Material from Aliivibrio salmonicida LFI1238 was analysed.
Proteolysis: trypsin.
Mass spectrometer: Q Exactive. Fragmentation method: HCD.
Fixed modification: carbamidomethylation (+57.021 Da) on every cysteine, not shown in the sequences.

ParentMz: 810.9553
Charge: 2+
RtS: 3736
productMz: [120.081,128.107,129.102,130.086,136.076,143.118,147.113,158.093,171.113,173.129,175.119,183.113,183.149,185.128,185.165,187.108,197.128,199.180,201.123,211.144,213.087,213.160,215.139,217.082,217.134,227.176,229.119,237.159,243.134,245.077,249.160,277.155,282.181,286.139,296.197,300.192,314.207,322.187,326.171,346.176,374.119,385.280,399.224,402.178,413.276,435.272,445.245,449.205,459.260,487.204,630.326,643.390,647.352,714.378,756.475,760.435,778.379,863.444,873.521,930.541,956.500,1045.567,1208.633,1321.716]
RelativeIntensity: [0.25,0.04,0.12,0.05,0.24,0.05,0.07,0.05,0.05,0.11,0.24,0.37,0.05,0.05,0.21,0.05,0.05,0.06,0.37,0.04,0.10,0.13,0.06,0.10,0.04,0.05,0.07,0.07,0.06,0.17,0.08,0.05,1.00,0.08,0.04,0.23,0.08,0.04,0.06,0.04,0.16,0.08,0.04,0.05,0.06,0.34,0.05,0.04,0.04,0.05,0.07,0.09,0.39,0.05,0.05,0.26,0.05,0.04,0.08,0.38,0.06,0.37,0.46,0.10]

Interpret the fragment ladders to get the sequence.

Given a precursor m/z of 810.9553 and a charge of 2+, the neutral mass equals 1619.896 Da.

In the y series, reading runs from the C-terminus and begins at water plus a proton (19.018):
y1 175.119: +156.101 = R
y2 322.187: +147.068 = F
y3 435.272: +113.085 = L/I
y5 647.352: +212.080 = a mass that would fit D + P
y6 760.435: +113.083 = L/I
y7 873.521: +113.086 = L/I
y8 930.541: +57.020 = G
y9 1045.567: +115.026 = D
y10 1208.633: +163.066 = Y
y11 1321.716: +113.083 = L/I
Step from the last y ion to MH+: 299.19 = an unresolved gap

For the b series, read from the N-terminus and start from a proton (1.007):
b2 201.123: +200.116 = a mass that would fit L/I + S, or T + V
b3 300.192: +99.069 = V
b4 413.276: +113.084 = L/I

That gives [200.116 Da]VLYDGLL[212.080 Da]LFR; these steps do not settle the rest. Leu and Ile weigh the same, so both are written L.

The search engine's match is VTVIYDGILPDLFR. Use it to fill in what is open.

- VT: calculated 200.116, observed 200.116
- PD: calculated 212.080, observed 212.080
The whole peptide comes to 1619.892 Da, against 1619.896 measured.

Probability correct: 99%
Matched peaks: 175.119 (y_1+), 322.187 (y_2+), 435.272 (y_3+), 647.352 (y_5+), 760.435 (y_6+), 873.521 (y_7+), 930.541 (y_8+), 1045.567 (y_9+), 1208.633 (y_10+), 1321.716 (y_11+), 201.123 (b_2+), 300.192 (b_3+), 413.276 (b_4+), 158.093 (y_1-NH3+), 630.326 (y_5-NH3+), 183.113 (b_2-H2O+), 282.181 (b_3-H2O+), 173.129 (a_2+), 385.280 (a_4+), 143.118 (int(GI-CO)), 171.113 (int(GI)), 183.149 (int(LP-CO)), 185.165 (int(VI-CO)), 199.180 (int(IL-CO)), 211.144 (int(LP)), 213.087 (int(PD)), 213.160 (int(VI)), 227.176 (int(IL)), 229.119 (int(DL)), 249.160 (int(IY-CO)), 277.155 (int(IY)), 286.139 (int(DGI)), 296.197 (int(TVI-H2O)), 314.207 (int(TVI)), 326.171 (int(LPD)), 399.224 (int(DGIL)), 449.205 (int(IYDG)), 120.081 (imm F), 136.076 (imm Y)